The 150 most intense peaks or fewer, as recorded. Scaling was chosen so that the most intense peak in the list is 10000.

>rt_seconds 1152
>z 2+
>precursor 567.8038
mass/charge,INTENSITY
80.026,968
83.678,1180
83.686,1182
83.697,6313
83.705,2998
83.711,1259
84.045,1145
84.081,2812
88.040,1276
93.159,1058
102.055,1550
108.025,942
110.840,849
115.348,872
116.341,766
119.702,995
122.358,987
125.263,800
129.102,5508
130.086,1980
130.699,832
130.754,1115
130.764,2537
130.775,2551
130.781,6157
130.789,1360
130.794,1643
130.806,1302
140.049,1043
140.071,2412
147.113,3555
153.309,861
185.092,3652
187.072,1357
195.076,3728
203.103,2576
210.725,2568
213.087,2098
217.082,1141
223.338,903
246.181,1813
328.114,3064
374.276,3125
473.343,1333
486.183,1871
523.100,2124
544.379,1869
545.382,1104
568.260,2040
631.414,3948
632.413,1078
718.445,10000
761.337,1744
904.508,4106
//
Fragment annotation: 147.113 y1, 246.181 y2, 374.276 y3, 473.343 y4, 544.379 y5, 631.414 y6, 718.445 y7, 904.508 y9, 761.337 b8, 129.102 y1-H2O, 130.086 y1-NH3, 213.087 b2-H2O, 328.114 b3-H2O, 486.183 b5-H2O, 102.055 a1, 203.103 a2, 84.045 immonium E-H2O, 84.081 immonium K-NH3, 88.040 immonium D, 545.382 y5 iso1, 632.413 y6 iso1
Candidate peptides:
#1 ETDASSAVKVK: 99%
Formula: C47H83N13O19
Theoretical neutral mass: 1133.5928 Da
Mass error: +0.2 ppm
Cleavages seen: 8 of 10
Protein: TAR DNA-binding protein 43 (TARDBP, Q13148)

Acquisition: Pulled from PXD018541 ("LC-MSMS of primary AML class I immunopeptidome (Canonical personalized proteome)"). This sample is of Homo sapiens origin. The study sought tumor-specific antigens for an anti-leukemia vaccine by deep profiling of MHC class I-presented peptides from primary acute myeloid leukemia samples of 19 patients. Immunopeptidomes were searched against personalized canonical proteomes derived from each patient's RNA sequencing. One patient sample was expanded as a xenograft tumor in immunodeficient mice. The sample: material: leukemic blasts; clinical group: acute myeloid leukemia; extract: MHC class I peptides. Was there a digestion step? No, the peptides were measured without protease treatment. Data acquired on Q Exactive HF.